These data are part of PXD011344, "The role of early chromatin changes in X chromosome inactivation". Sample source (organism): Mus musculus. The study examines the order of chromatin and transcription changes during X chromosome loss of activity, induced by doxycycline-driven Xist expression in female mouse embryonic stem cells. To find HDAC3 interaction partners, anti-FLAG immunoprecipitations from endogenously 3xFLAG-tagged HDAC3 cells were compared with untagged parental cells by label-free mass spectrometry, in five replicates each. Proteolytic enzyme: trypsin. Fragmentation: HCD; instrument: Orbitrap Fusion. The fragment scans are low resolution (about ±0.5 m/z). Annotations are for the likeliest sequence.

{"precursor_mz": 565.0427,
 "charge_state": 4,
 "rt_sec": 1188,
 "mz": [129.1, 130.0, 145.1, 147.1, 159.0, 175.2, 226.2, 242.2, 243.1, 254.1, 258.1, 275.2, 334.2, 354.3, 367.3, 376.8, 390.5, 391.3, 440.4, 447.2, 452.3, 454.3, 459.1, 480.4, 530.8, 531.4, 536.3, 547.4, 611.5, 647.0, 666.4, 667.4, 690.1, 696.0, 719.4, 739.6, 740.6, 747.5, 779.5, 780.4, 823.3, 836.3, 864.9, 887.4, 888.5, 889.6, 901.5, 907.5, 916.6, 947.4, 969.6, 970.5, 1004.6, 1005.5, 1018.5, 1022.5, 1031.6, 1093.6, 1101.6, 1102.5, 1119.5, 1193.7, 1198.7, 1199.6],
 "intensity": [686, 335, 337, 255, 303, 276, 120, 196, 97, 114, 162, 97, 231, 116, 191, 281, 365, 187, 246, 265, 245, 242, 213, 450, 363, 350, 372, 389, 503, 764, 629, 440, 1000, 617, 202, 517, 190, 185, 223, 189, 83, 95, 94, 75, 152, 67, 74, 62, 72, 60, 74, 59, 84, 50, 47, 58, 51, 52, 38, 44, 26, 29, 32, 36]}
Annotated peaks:
175.2,y1 +R
666.4,y5
779.5,y6 +L
916.6,y7 +H
459.1,y7^2
1193.7,y9 +YN
690.1,y11^2 +NA
739.6,y12^2 +V
864.9,y14^2 +HL
696.0,y17^3 +NKD
440.4,b8^2
145.1,a2
334.2,b6^2 or y5^2
390.5,y3 or y6^2
531.4,b14^3 or y13^3
Peptide matches:
1. TANKDHLVNAYNHLFESKR	0.99
Modifications: none | Error: +0.8 ppm | Intensity explained: 36% | Bond coverage: 9 of 18 | Protein's organism: Mus musculus | Residues whose order the peaks leave open: T1-A2, N3-D5, H6-L7, N9-A10, Y11-N12, F15-K18